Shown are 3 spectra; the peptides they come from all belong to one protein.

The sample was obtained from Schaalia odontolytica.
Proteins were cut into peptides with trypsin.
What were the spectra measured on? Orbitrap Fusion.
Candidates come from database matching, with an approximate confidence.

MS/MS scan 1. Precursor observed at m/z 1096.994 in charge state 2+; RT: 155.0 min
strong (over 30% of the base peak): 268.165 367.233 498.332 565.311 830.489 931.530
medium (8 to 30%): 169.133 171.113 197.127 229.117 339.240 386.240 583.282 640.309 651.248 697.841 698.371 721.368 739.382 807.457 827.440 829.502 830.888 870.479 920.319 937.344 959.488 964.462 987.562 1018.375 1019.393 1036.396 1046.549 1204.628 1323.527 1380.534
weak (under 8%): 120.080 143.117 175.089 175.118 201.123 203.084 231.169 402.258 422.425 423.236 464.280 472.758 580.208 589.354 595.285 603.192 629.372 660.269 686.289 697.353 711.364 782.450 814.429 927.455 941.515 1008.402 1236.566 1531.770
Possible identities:
1. AMFDDAGNDVSEAGPSMPVAVL (99%)
Annotation: PVA internal (268.17) | y5 (498.33) | PVAV internal (367.23) | b13 (1323.53) | b9 (937.34) | b10 (1036.40) | b6 (651.25) | b9-NH3 (920.32) | b10-NH3 (1019.39) | y9 (870.48) | b14 (1380.53) | b10-H2O (1018.38) | y6 (629.37) | y10 (941.52) | Imm-F (120.08) | b5 (580.21) | a2 (175.09) | b2 (203.08) | y2 (231.17)

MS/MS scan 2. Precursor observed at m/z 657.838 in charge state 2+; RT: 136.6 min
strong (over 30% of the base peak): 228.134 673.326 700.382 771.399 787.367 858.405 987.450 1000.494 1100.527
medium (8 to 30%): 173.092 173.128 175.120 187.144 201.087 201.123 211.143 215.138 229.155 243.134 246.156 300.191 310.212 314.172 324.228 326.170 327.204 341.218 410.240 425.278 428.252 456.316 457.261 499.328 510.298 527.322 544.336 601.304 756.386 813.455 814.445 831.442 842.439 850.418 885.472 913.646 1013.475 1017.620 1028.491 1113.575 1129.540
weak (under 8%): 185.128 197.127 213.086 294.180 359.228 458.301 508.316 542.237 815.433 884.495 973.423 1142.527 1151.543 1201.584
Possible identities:
1. LTLEANPNTDAR (99%)
Annotation: y6 (673.33) | y8 (858.41) | y9 (987.45) | y7 (787.37) | y10 (1100.53) | b2 (215.14) | y2 (246.16) | b4 (457.26) | b5-H2O (510.30) | b3-H2O (310.21) | a2 (187.14) | LE internal (243.13) | EA-CO internal (173.09) | EA internal (201.09) | y1 (175.12) | LEA internal (314.17) | y11 (1201.58) | b2-H2O (197.13)

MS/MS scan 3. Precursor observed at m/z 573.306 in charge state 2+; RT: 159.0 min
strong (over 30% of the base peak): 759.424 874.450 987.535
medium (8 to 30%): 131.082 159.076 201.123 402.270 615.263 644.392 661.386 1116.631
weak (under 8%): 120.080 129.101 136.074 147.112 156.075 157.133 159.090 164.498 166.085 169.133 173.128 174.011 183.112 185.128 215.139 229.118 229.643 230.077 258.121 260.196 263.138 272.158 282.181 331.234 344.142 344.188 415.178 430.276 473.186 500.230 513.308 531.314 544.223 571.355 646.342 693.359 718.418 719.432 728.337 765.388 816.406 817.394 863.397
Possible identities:
1. SAIDDIEAALK (99%)
Annotation: y8 (874.45) | y9 (987.54) | y7 (759.42) | a2 (131.08) | y6 (644.39) | b2 (159.08) | ID-CO internal (201.12) | y4 (402.27) | y5 (531.31) | ID internal (229.12) | IDD internal (344.14) | AI-CO internal (157.13) | b3 (272.16) | y3 (331.23) | y1 (147.11) | y2 (260.20) | AI internal (185.13) | DDIE internal (473.19) | y5-H2O (513.31) | y1-H2O (129.10)

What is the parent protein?
Translation initiation factor IF-2 (infB, A0A2I1I002).

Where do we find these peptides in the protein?
LTLEANPNTDAR (611-622), AMFDDAGNDVSEAGPSMPVAVL (664-685), SAIDDIEAALK (831-841).

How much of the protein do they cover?
The covered part amounts to 45 of 946 residues (5%).